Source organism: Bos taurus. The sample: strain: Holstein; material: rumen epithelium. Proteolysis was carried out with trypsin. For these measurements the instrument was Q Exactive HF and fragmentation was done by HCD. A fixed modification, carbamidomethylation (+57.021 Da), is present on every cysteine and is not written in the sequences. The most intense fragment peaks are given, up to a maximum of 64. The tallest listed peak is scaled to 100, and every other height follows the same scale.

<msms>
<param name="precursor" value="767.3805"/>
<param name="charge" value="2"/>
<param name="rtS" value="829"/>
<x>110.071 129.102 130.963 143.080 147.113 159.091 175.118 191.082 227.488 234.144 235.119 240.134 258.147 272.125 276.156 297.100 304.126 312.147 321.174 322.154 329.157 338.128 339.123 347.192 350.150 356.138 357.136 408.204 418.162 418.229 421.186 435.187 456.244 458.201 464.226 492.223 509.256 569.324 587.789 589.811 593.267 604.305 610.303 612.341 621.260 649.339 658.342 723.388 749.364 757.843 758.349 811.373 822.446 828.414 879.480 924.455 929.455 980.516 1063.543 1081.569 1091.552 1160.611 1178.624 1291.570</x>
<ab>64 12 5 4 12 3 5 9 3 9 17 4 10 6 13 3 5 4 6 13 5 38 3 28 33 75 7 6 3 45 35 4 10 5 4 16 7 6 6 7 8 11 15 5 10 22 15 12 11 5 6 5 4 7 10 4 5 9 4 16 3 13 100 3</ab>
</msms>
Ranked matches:
#1 SMHPTTGVITTSSSK - 0.99
Modified residues: none
Protein match: Desmocollin-2 (DSC2, P33545)
Precursor neutral mass: 1532.746 Da
Peptide ends: one end was not made by the enzyme
Residues whose order the peaks leave open: S1-M2
Peak assignments: 110.071 imm H | 129.102 y1-H2O | 147.113 y1 | 191.082 a2 | 234.144 y2 | 235.119 HP internal | 321.174 y3 | 338.128 b3-H2O | 356.138 b3 | 408.204 y4 | 435.187 b4-H2O | 456.244 PTTGV internal | 492.223 y5-NH3 | 509.256 y5 | 569.324 PTTGVI internal | 589.811 y12++ | 593.267 y6-NH3 | 610.303 y6 | 649.339 y13-H2O++ | 658.342 y13++ | 723.388 y7 | 811.373 b8 | 822.446 y8 | 879.480 y9 | 924.455 b9 | 980.516 y10 | 1063.543 y11-H2O | 1081.569 y11 | 1160.611 y12-H2O | 1178.624 y12